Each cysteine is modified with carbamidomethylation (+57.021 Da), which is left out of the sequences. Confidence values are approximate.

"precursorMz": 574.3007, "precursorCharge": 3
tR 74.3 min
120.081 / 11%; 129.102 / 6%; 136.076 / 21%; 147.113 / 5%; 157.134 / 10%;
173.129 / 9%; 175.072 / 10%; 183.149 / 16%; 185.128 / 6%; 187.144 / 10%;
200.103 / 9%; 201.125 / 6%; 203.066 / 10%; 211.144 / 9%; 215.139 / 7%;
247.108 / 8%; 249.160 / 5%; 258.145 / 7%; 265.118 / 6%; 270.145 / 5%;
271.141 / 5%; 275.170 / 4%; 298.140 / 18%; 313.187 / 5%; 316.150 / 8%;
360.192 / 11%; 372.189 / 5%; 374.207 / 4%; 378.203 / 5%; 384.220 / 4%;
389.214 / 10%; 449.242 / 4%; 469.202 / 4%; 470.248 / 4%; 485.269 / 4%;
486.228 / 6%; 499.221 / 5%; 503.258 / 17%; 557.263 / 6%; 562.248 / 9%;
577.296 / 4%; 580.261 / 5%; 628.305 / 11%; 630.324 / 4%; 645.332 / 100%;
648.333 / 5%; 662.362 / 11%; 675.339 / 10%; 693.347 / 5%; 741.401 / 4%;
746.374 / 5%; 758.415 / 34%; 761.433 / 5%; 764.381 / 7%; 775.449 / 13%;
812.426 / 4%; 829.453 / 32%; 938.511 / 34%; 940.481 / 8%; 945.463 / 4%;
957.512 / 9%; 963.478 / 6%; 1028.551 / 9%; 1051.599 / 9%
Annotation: 147.11 = y1 +K | 275.17 = y2 +Q | 389.21 = y3 +N | 503.26 = y4 +N | 645.33 = y6 +AA | 758.42 = y7 +I | 829.45 = y8 +A | 957.51 = y9 +Q | 1028.55 = y10 +A | 203.07 = b2 +DS | 316.15 = b3 +I | 580.26 = b5 +YT | 693.35 = b6 +L | 764.38 = b7 +A | 963.48 = b9 +QA | 129.10 = y1-H2O | 258.15 = y2-NH3 | 372.19 = y3-NH3 | 486.23 = y4-NH3 | 557.26 = y5-NH3 | 628.31 = y6-NH3 | 812.43 = y8-NH3 | 940.48 = y9-NH3 | 298.14 = b3-H2O | 562.25 = b5-H2O | 675.34 = b6-H2O | 746.37 = b7-H2O | 945.46 = b9-H2O | 175.07 = a2 | 157.13 = LA-CO internal | 173.13 = SI-CO internal | 185.13 = LA internal | 187.14 = TL-CO internal | 200.10 = AQ internal | 201.13 = SI internal | 215.14 = TL internal | 247.11 = YT-H2O internal | 265.12 = YT internal | 271.14 = AQA internal | 313.19 = LAQ internal | 360.19 = IYT-H2O internal | 378.20 = IYT internal | 449.24 = YTLA internal | 136.08 = immonium Y
Call: DSIYTLAQAIAANNQK [99%]
Modified residues: none | Calculated monoisotopic mass: 1719.8792 Da | Precursor error: +0.6 ppm | From protein: Putative lipoprotein (PBR_1964, D8DWD4) | Position in protein: 64-79 | Species: Segatella baroniae

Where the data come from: The biological material was derived from Segatella baroniae B14. Prevotella bryantii B14 was grown anaerobically with or without monensin (ethanol vehicle control) and sampled over 72 h for label-free proteomics. The design compares monensin-treated and control cultures across time points, with triplicate cultures. Experimental condition: strain: B14; material: cells; medium: M2-B. Cleaved with trypsin. These are HCD spectra acquired on Q Exactive HF.